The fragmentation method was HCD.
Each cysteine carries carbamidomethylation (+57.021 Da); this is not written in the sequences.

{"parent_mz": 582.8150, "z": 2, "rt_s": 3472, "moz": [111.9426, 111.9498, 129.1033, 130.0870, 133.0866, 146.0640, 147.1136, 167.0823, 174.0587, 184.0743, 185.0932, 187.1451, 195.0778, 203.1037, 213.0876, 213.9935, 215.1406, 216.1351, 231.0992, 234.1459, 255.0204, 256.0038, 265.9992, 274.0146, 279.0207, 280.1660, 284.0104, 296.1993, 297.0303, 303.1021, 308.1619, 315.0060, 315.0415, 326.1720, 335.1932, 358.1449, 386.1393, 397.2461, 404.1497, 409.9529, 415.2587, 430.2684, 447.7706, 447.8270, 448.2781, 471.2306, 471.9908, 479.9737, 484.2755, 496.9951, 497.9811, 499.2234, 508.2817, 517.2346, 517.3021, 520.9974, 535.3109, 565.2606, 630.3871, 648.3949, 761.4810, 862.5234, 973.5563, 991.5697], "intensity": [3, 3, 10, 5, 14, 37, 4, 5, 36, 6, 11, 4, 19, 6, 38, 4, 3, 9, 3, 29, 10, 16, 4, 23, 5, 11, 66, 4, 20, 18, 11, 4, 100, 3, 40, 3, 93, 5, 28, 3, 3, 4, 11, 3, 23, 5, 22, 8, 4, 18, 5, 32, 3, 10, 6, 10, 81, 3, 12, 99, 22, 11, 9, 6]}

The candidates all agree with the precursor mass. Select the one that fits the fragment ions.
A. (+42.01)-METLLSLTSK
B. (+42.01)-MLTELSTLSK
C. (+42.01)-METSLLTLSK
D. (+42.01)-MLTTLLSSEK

A fits best.

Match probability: 0.99
Ion assignments: y6+ at 648.39, b3-H2O+ at 386.14, y5+ at 535.31, y3+ at 335.19, ET-H2O internal at 213.09, a1+ at 146.06, b1+ at 174.06, b4-H2O+ at 499.22, y2+ at 234.15, b3+ at 404.15, y4+ at 448.28, y7+ at 761.48, b2+ at 303.10, y6-H2O+ at 630.39, y8+ at 862.52, b4+ at 517.23, y1-H2O+ at 129.10, y9-H2O+ at 973.56, y2-H2O+ at 216.14, ET-CO internal at 203.10, y9+ at 991.57, y5-H2O+ at 517.30, y1-NH3+ at 130.09, y4-H2O+ at 430.27, TL-CO internal at 187.15, y1+ at 147.11, ET internal at 231.10, TL internal at 215.14, TLLS internal at 415.26